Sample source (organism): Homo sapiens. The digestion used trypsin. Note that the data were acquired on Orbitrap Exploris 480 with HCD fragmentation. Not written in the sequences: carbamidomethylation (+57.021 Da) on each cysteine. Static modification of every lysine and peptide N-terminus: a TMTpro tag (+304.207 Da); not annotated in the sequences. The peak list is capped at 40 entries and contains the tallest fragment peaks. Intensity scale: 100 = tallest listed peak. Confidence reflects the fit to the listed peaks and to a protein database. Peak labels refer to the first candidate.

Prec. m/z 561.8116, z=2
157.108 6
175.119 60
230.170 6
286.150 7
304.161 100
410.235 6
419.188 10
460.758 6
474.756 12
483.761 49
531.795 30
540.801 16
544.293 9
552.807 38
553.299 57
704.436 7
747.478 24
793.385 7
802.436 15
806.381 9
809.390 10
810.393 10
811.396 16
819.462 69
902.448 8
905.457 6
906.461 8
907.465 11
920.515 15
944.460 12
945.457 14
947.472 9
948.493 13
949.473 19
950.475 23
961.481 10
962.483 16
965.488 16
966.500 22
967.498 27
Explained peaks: 157.11 y1-H2O, 175.12 y1, 286.15 y2-H2O, 304.16 y2, 410.24 b5++, 419.19 y3, 474.76 b6++, 552.81 precursor-H2O++, 553.30 precursor-NH3++, 704.44 b4, 802.44 b5-NH3, 819.46 b5
Peptide: SVGRDER (prob. 0.80)
Precursor neutral mass: 1121.609 Da